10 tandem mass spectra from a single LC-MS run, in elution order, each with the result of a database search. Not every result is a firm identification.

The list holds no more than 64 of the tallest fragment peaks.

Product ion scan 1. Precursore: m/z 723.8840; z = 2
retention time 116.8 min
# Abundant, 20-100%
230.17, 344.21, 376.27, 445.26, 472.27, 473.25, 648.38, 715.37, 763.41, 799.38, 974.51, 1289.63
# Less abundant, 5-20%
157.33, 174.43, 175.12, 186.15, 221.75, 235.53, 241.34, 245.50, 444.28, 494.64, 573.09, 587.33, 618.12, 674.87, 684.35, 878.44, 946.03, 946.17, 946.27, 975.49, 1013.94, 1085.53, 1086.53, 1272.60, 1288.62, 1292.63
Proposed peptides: {"(+229.16)-NQPN(+0.98)DGSQK(+229.16)": "fairly confident, 95%"}
PTMs: a TMT 6/10/11-plex tag on the N-terminus, deamidation on N4 and a TMT 6/10/11-plex tag on K9; Mass error: +1.3 ppm; Explained intensity: 60%; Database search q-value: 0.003
Assigned peaks:
tag ion: 230.17
b1: 344.21
y1: 376.27
a2: 444.28
b2: 472.27
y4: 648.38
b4: 684.35
precursor-NH3²⁺: 715.37
y5: 763.41
b5: 799.38
y6: 878.44
y7: 975.49
y8-NH3: 1086.53

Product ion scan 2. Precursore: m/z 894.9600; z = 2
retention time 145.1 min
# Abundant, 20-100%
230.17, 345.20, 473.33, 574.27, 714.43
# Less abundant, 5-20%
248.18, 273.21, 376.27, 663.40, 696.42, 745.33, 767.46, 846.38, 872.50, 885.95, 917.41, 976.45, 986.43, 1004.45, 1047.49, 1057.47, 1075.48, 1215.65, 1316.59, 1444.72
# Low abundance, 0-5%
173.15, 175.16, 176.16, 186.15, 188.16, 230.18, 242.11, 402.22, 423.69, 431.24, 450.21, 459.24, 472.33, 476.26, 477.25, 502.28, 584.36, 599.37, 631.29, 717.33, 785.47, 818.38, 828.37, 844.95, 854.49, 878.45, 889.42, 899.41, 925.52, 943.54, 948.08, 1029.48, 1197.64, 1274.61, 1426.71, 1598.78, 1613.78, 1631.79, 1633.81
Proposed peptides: {"(+229.16)-DGGDGNTASAP(+15.99)QPK(+229.16)": "leaning, 75%"}
Assigned peaks:
tag ion: 230.17
internal-P(+15.99)Q: 242.11
b1: 345.20
y1: 376.27
b2: 402.22
a3: 431.24
b3: 459.24
y2: 473.33
b4: 574.27
y3-NH3: 584.36
b5: 631.29
y4-H2O: 696.42
y4: 714.43
a6: 717.33
b6: 745.33
y5: 785.47
a7: 818.38
b7-H2O: 828.37
b7: 846.38
y6-H2O: 854.49
y6: 872.50
precursor-H2O²⁺: 885.95
a8: 889.42
b8-H2O: 899.41
b8: 917.41
y7-H2O: 925.52
y7: 943.54
a9: 976.45
b9-H2O: 986.43
b9: 1004.45
a10: 1047.49
b10-H2O: 1057.47
b10: 1075.48
y10-H2O: 1197.64
y10: 1215.65
b12: 1316.59
y13-H2O: 1426.71
y13: 1444.72

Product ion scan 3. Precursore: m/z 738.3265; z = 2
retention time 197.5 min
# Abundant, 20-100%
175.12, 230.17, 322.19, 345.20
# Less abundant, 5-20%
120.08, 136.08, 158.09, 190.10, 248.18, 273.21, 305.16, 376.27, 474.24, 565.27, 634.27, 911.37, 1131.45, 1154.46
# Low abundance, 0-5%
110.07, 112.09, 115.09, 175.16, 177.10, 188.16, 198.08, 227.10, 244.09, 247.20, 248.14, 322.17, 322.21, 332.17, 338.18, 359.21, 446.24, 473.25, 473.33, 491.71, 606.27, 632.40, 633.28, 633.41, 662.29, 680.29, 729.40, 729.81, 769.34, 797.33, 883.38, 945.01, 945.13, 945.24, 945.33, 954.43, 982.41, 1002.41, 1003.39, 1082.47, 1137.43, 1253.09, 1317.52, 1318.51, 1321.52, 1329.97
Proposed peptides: {"(+229.16)-DQ(+0.98)C(+57.02)YNAGDFR": "fairly confident, 85%", "(+229.16)-DQC(+57.02)YN(+0.98)AGDFR": "doubtful, 15%"}
PTMs: a TMT 6/10/11-plex tag on the N-terminus, deamidation on Q2 and carbamidomethylation on C3; Mass error: +2.3 ppm; Explained intensity: 77%; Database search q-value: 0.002; Protein match: RIB72 protein (CHLRE_02g091700v5, Q8LKK4); Organism: Chlamydomonas reinhardtii
Assigned peaks under the best match:
R-NH3 immonium: 112.09
F immonium: 120.08
Y immonium: 136.08
y1-NH3: 158.09
y1: 175.12
tag ion: 230.17
internal-AGD: 244.09
y2-NH3: 305.16
y2: 322.19
b1: 345.20
a2: 446.24
b2: 474.24
y5: 565.27
a3: 606.27
b3: 634.27
y6-NH3: 662.29
precursor-NH3²⁺: 729.81
a4: 769.34
b4: 797.33
a5: 883.38
b5: 911.37
b6: 982.41
y8: 1002.41
y9: 1131.45
b8-NH3: 1137.43
b8: 1154.46

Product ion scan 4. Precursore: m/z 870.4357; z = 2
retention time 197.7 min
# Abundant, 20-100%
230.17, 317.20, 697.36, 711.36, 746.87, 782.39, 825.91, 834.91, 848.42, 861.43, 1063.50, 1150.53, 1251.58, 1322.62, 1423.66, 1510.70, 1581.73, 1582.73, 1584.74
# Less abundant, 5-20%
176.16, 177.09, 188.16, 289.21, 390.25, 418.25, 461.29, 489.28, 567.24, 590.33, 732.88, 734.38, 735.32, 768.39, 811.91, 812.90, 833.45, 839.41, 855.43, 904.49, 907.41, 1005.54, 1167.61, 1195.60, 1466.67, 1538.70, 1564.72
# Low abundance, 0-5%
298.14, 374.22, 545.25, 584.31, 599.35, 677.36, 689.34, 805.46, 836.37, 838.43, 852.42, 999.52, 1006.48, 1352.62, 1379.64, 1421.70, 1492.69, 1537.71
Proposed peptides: {"(+229.16)-STATSGVATPAPEAASA plus a sodium ion in place of a proton (+21.982 Da), site not determined": "fairly confident, 90%"}
Protein match: serine--tRNA ligase (CHLRE_03g189400v5, A8IRT6); Organism: Chlamydomonas reinhardtii
Assigned peaks:
y2: 177.09
tag ion: 230.17
a1: 289.21
b1: 317.20
a2: 390.25
b2: 418.25
a3: 461.29
b3: 489.28
y6: 567.24
b4: 590.33
b5: 677.36
b6: 734.38
y8: 735.32
a7: 805.46
b7: 833.45
y9: 836.37
precursor-H2O²⁺: 861.43
b8: 904.49
y10: 907.41
b9: 1005.54
y11: 1006.48
y12: 1063.50
y13: 1150.53
y14: 1251.58
y15: 1322.62
b13: 1421.70
y16: 1423.66

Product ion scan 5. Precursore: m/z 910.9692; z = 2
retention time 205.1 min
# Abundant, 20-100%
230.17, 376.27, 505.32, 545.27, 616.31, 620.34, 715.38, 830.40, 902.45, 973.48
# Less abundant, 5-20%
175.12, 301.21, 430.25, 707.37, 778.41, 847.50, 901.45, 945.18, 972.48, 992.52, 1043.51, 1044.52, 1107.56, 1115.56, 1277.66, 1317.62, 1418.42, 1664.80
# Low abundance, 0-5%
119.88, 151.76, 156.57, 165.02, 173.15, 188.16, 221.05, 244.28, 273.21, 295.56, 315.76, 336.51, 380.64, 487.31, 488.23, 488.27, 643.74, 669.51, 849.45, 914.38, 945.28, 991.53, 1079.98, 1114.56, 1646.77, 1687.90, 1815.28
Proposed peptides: {"(+229.16)-AEDAVDAAAASN(+0.98)EK(+229.16)": "confident, 99%"}
PTMs: a TMT 6/10/11-plex tag on the N-terminus, deamidation on N12 and a TMT 6/10/11-plex tag on K14; Mass error: +1.8 ppm; Explained intensity: 75%; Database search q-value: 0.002; Protein match: Fungal lipase-type domain-containing protein (CHLRE_09g390615v5, A0A2K3DE56); Organism: Chlamydomonas reinhardtii
Assigned peaks:
tag ion: 230.17
a1: 273.21
b1: 301.21
y1: 376.27
b2: 430.25
y2-H2O: 487.31
y2: 505.32
b3: 545.27
b4: 616.31
y3: 620.34
y4: 707.37
b5: 715.38
y5: 778.41
b6: 830.40
y6: 849.45
b7: 901.45
precursor-NH3²⁺: 902.45
b8: 972.48
b8 13C: 973.48
y8: 991.53
b9: 1043.51
b10: 1114.56
b10 13C: 1115.56

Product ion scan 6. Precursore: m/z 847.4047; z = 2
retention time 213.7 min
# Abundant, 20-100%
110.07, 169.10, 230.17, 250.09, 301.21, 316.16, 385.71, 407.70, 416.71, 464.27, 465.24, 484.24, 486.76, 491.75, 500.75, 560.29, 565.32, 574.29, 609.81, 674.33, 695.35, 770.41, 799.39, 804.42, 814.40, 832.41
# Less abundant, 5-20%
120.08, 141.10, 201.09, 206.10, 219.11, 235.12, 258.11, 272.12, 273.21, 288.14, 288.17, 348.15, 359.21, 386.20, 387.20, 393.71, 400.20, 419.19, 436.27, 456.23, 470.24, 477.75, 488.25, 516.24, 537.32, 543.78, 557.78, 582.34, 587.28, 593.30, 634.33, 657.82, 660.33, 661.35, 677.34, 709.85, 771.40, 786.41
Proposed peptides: no reliable match

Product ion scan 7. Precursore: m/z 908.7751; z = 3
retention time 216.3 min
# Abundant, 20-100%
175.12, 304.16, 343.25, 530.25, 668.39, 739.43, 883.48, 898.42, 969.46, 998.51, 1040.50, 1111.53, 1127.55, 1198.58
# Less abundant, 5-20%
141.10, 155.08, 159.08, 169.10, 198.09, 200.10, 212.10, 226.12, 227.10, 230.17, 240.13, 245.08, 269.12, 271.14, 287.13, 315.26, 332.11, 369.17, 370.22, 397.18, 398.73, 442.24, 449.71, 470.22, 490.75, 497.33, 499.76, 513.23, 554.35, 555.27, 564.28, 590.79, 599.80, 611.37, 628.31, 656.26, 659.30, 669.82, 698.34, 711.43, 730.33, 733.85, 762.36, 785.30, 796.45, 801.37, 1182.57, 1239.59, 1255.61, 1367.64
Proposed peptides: {"(+229.16)-LPGGGGAGSDEAGTGAGAAAAPAAEPEER at M+1": "confident, 99%"}
PTMs: a TMT 6/10/11-plex tag on the N-terminus; Explained intensity: 84%; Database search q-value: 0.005; Protein match: Lebercilin domain-containing protein (CHLRE_14g612750v5, A0A2K3CXC7); Organism: Chlamydomonas reinhardtii
Assigned peaks:
internal-AP-CO: 141.10
internal-PG: 155.08
internal-GT: 159.08
internal-AP: 169.10
y1: 175.12
internal-AGA: 200.10
internal-PGG: 212.10
internal-EP: 227.10
tag ion: 230.17
internal-AAP: 240.13
internal-DE: 245.08
internal-PGGG: 269.12
internal-AGAA: 271.14
y2-NH3: 287.13
y2: 304.16
a1: 315.26
internal-SDE: 332.11
b1: 343.25
internal-PAAE: 369.17
internal-PGGGGA: 397.18
y8²⁺: 449.71
b3: 497.33
y4-NH3: 513.23
y4: 530.25
b4: 554.35
b5: 611.37
y5: 659.30
b6: 668.39
a7: 711.43
y6: 730.33
b7: 739.43
b8: 796.45
y7: 801.37
b9: 883.48
y8: 898.42
y9: 969.46
b10: 998.51
y10: 1040.50
y11: 1111.53
b11: 1127.55
y12: 1182.57
b12: 1198.58
y13: 1239.59
b13: 1255.61
y15: 1367.64

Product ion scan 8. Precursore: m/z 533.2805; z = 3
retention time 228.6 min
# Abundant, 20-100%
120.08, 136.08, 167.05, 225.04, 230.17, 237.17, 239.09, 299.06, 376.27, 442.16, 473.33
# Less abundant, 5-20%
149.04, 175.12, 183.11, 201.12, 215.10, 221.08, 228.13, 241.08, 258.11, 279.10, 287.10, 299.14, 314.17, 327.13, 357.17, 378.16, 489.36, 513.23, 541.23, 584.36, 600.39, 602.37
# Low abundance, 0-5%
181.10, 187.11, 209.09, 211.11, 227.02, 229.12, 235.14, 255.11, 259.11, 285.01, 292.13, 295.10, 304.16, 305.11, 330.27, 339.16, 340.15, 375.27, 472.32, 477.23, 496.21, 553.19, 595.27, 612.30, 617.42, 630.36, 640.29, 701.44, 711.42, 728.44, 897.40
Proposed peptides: {"YYDVVQEVEPK(+229.16)": "confident, 99%"}
PTMs: a TMT 6/10/11-plex tag on K11; Mass error: -2.6 ppm; Explained intensity: 57%; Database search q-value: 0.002
Assigned peaks:
Y immonium: 136.08
internal-DV-CO: 187.11
internal-EV-CO: 201.12
internal-EV-H2O: 211.11
internal-DV: 215.10
internal-VQ: 228.13
internal-EV: 229.12
tag ion: 230.17
y2²⁺: 237.17
internal-QE: 258.11
internal-YD: 279.10
a2: 299.14
internal-DVV: 314.17
b2: 327.13
internal-VQE-H2O: 339.16
internal-VQE: 357.17
y1: 376.27
internal-YDV: 378.16
b3: 442.16
y2: 473.33
internal-YDVV: 477.23
a4: 513.23
b4: 541.23
y3-H2O: 584.36
y3: 602.37
a5: 612.30
b5: 640.29
b7: 897.40

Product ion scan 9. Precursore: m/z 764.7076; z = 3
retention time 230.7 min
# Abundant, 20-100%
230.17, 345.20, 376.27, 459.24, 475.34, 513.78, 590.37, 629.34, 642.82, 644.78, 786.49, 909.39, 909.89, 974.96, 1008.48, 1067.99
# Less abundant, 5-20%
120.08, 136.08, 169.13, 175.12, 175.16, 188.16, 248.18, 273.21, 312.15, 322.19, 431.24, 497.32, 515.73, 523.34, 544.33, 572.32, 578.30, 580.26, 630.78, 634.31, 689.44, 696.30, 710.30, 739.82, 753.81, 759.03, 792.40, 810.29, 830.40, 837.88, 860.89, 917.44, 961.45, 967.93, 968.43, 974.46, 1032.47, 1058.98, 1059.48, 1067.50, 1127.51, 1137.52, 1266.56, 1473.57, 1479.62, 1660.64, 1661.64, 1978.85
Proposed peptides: not identified

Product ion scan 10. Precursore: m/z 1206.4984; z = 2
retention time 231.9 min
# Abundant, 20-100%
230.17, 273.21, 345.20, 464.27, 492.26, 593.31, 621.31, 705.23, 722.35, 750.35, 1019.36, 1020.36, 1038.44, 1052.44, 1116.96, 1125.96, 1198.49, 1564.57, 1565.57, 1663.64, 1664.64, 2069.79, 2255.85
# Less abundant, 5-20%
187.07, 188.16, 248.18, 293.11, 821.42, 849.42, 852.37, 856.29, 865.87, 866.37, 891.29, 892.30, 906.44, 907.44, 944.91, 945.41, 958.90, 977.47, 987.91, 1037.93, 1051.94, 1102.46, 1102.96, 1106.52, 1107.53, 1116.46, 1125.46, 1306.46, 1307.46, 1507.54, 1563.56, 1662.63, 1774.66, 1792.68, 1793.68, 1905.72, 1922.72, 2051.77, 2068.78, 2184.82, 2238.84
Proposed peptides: {"(+229.16)-DFEEVGAESAEGAGEGEGEEY with a sodium ion in place of a proton (+21.982 Da); the site is not settled": "fairly confident, 90%"}
Assigned peaks:
tag ion: 230.17
y2-H2O: 293.11
b1: 345.20
a2: 464.27
b2: 492.26
a3: 593.31
b3: 621.31
y6: 705.23
a4: 722.35
b4: 750.35
a5: 821.42
b5: 849.42
y8: 891.29
y8 13C: 892.30
b6: 906.44
b6 13C: 907.44
b7: 977.47
y10: 1019.36
y10 13C: 1020.36
b8: 1106.52
b8 13C: 1107.53
y13: 1306.46
y13 13C: 1307.46
y16: 1563.56
y17: 1662.63

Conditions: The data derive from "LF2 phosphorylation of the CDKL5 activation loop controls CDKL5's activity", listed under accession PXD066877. The material is from Chlamydomonas reinhardtii. The study asks how the kinase CDKL5 (LF5) is activated by LF2 and how its loss changes cilia in Chlamydomonas. Purified flagella from wild type and lf5 mutant cells, along with CDKL5 mutant and rescued strains, were compared by TMT-labelled proteomics and phosphoproteomics. Each run holds a TMT mix of several strains. Flagella proteins separated by SDS-PAGE, in-gel trypsin digestion, TMT 6-plex labelling, high-pH reversed-phase fractionation (8 fractions) or Fe-NTA phosphopeptide enrichment; nanoLC C18 on Q Exactive Plus or Orbitrap Fusion. The sample: method: TMT 6-plex, Q Exactive Plus. The enzyme used for digestion was trypsin. Ions fragmented via HCD.